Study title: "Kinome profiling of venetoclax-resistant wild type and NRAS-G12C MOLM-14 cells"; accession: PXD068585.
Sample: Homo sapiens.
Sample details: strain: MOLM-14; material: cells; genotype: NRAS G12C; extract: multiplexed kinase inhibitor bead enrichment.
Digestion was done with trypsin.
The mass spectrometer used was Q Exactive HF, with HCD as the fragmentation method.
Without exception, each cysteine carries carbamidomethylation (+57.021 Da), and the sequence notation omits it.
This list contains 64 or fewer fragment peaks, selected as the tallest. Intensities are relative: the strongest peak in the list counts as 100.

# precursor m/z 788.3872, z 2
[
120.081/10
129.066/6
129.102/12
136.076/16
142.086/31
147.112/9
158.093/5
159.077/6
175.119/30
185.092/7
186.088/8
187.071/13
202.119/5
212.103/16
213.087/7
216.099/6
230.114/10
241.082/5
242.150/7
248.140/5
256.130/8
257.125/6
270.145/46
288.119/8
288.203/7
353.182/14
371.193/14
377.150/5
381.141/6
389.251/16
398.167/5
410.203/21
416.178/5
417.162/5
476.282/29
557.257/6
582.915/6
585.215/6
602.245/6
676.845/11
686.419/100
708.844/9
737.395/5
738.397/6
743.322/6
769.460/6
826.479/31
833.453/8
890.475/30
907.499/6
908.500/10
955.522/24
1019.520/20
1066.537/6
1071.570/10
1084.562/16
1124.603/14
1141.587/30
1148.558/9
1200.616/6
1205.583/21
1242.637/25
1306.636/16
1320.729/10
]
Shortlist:
  (ac)-VQTGEEGM(ox)PLSTIR [strong, 90%]
Calculated monoisotopic mass: 1574.7610 Da; Share of listed intensity explained: 74%; Bond coverage: 12 of 13; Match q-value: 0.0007; Protein: Cyclin-dependent kinase 6 (CDK6, Q00534); Protein positions: 47-60; Protein's organism: Homo sapiens; Precursor neutral mass: 1574.760 Da
Fragment assignments:
[
120.081/10 unassigned
129.066/6 unassigned
129.102/12 unassigned
136.076/16 unassigned
142.086/31 b1
147.112/9 unassigned
158.093/5 y1-NH3
159.077/6 TG internal
175.119/30 y1
185.092/7 unassigned
186.088/8 unassigned
187.071/13 GE internal
202.119/5 QT-CO internal
212.103/16 QT-H2O internal
213.087/7 unassigned
216.099/6 unassigned
230.114/10 QT internal
241.082/5 unassigned
242.150/7 a2
248.140/5 unassigned
256.130/8 unassigned
257.125/6 unassigned
270.145/46 b2
288.119/8 TGE internal
288.203/7 y2
353.182/14 b3-H2O
371.193/14 b3
377.150/5 unassigned
381.141/6 unassigned
389.251/16 y3
398.167/5 unassigned
410.203/21 b4-H2O
416.178/5 QTGE internal
417.162/5 TGEE internal
476.282/29 y4
557.257/6 b5
582.915/6 unassigned
585.215/6 unassigned
602.245/6 unassigned
676.845/11 unassigned
686.419/100 y6
708.844/9 y13-H2O++
737.395/5 unassigned
738.397/6 unassigned
743.322/6 b7
769.460/6 y7-CH4SO
826.479/31 y8-CH4SO
833.453/8 y7
890.475/30 y8
907.499/6 unassigned
908.500/10 unassigned
955.522/24 y9-CH4SO
1019.520/20 y9
1066.537/6 unassigned
1071.570/10 unassigned
1084.562/16 y10-CH4SO
1124.603/14 unassigned
1141.587/30 y11-CH4SO
1148.558/9 y10
1200.616/6 unassigned
1205.583/21 y11
1242.637/25 y12-CH4SO
1306.636/16 y12
1320.729/10 unassigned
]